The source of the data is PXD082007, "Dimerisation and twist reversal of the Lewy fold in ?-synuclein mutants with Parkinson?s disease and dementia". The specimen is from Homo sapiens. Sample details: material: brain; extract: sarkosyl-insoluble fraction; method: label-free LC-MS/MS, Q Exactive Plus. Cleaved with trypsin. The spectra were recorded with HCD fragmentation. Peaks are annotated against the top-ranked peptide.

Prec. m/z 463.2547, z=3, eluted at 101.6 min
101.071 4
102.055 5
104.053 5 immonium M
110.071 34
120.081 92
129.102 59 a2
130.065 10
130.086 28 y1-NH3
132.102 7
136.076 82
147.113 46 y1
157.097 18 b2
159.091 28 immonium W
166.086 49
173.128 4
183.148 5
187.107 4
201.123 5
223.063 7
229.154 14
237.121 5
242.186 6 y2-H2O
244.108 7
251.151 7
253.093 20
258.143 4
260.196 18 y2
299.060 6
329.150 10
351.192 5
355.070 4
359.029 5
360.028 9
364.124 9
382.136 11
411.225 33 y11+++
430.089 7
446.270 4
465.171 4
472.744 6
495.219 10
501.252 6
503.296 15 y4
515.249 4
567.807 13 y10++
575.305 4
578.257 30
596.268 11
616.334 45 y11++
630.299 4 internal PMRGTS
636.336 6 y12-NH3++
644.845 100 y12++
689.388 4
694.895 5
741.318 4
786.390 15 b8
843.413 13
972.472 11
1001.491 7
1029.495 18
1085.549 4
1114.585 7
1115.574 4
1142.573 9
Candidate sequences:
1. VGPMRGTSVGWLK (confidence 0.99)
Error: -1.4 ppm
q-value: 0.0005
Source protein: Choline dehydrogenase, mitochondrial (CHDH, Q8NE62)
Position in protein: 424-436
Protein's organism: Homo sapiens
Neutral mass: 1386.742 Da
Stretches of unproven order: M4-S8, G10-W11